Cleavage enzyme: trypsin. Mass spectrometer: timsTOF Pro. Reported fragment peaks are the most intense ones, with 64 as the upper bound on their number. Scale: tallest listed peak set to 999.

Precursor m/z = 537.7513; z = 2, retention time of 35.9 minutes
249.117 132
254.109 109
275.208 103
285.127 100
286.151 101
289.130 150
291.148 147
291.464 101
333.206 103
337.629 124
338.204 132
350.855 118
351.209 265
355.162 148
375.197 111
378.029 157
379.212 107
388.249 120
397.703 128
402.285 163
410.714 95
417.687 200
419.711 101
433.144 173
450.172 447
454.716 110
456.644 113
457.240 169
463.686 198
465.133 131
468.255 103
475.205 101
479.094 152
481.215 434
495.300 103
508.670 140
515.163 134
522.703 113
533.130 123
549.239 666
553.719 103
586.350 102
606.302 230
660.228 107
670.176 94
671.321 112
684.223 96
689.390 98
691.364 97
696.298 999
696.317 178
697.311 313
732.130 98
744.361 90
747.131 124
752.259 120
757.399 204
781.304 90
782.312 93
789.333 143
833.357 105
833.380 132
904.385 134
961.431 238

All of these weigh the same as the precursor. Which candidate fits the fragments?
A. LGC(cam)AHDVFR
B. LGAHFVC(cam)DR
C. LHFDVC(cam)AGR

B

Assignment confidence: 0.90
Peak identities:
450.172,y3 +C(cam)DR
549.239,y4 +V
696.317,y5 +F
833.380,y6 +H
961.431,y8 +GA
481.215,y8^2
379.212,b4
433.144,y3-NH3